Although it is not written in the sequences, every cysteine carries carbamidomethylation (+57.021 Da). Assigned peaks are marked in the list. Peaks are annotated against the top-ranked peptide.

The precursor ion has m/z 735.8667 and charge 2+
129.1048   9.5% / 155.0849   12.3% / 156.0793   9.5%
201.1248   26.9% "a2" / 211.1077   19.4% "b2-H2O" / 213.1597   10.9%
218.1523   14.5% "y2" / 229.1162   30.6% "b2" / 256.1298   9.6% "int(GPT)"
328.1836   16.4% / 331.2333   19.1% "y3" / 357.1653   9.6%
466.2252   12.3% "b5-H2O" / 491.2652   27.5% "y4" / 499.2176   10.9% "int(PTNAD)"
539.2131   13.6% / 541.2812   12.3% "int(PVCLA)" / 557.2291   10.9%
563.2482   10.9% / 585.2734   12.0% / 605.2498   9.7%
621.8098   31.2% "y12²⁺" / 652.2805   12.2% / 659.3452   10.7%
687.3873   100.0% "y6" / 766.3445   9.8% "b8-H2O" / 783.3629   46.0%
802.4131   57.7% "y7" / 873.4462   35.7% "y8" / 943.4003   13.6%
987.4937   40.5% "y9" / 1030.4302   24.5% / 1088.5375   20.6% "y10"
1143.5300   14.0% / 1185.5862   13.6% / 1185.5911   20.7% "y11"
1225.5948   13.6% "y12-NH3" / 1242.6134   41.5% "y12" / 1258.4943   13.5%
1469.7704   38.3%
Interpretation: EVGPTNADPVCLAK (99%)
Mods: only the fixed ones; Calculated monoisotopic mass: 1469.7184 Da; Precursor mass error: +0.3 ppm; Backbone bonds with an ion: 10 of 13; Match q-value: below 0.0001; Protein match: Ceruloplasmin (CP, P00450); Protein positions: 524-537; Taxon: Homo sapiens

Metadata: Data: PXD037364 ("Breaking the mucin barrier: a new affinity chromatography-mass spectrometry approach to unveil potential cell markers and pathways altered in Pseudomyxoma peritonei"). Organisms in this study: Homo sapiens and Trypanosoma cruzi cruzi. The study develops an affinity chromatography protocol to deplete glycoproteins, albumin and immunoglobulins from mucinous pseudomyxoma peritonei tumours so that their proteome can be measured. Soft and hard mucin samples from low- and high-grade tumours were compared with control appendix and normal colon tissue by SWATH label-free quantification. For digestion, trypsin was used. What were the spectra measured on? TripleTOF 6600.